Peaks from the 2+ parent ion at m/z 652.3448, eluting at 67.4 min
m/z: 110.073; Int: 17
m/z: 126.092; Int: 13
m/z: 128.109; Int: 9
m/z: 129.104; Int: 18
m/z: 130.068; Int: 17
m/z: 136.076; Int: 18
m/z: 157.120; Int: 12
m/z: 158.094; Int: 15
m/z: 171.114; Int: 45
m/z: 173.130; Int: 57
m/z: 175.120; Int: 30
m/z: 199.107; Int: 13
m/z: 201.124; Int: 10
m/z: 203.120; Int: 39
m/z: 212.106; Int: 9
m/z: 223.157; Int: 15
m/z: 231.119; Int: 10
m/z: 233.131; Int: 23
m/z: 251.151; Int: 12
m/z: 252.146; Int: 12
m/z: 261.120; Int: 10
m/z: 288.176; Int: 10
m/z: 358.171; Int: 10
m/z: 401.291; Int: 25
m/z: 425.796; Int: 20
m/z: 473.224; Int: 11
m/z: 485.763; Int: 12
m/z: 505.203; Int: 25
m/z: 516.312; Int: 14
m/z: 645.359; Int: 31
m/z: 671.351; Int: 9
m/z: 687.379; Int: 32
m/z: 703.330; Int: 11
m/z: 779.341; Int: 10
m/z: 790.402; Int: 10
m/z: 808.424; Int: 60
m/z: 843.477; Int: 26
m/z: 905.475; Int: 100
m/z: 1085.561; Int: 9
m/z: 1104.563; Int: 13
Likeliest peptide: TVPTPYEDLLR [0.99]
Precursor error: -5.3 ppm
Intensity explained: 51%
Bond coverage: 7 of 10
Neutral mass: 1302.675 Da
Matched peaks: {"Y immonium": 136.076, "y1-NH3": 158.094, "int. PT-CO": 171.114, "a2": 173.130, "y1": 175.120, "int. PT": 199.107, "b2": 201.124, "y3": 401.291, "y4": 516.312, "y5": 645.359, "y6": 808.424, "y7": 905.475, "y9-H2O": 1085.561}

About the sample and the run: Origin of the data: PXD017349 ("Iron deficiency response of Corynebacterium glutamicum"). Sampled organism(s): Corynebacterium glutamicum ATCC 13032. Experimental condition: strain: ATCC 13032; genotype: wild type; material: cells; medium: glucose minimal medium; time: late exponential phase; treatment: regular iron; dose: 36 µM iron. Peptides were produced with trypsin as the protease. The instrument used was TripleTOF 6600.